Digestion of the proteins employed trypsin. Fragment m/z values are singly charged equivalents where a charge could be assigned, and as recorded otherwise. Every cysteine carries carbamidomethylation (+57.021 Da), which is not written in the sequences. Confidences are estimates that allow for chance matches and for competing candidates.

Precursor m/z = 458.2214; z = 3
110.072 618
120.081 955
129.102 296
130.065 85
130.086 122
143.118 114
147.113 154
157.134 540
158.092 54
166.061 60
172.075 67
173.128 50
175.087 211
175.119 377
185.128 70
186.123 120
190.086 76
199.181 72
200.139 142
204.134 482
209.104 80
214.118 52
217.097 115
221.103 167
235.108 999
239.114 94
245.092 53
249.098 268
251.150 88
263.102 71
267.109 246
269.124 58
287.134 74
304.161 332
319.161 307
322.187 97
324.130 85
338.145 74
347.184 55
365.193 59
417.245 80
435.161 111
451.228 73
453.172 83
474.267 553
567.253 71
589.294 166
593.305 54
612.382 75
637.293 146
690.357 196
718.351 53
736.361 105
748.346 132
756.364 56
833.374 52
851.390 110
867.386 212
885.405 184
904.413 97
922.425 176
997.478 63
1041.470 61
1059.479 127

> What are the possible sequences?
- AIEHADFDGIER (0.99)

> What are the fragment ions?
110.072,immonium H
120.081,immonium F
157.134,a2
158.092,y1-NH3
175.119,y1
185.128,b2
209.104,HA internal
235.108,DF-CO internal
239.114,EH-CO internal
249.098,EH-H2O internal
263.102,DF internal
267.109,EH internal
287.134,y2-NH3
304.161,y2
324.130,HAD internal
338.145,EHA internal
417.245,y3
451.228,b4
453.172,EHAD internal
474.267,y4
589.294,y5
637.293,b6
718.351,y6-H2O
736.361,y6
833.374,y7-H2O
851.390,y7
904.413,y8-H2O
922.425,y8
1041.470,y9-H2O
1059.479,y9

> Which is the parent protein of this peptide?
T-complex protein 1 subunit beta (LOC118263692, A0A9R0CWS6, Spodoptera frugiperda), residues 333 to 344 (shared; other genes: 1).

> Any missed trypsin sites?
Count: 0.

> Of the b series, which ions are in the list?
b2, b4 and b6.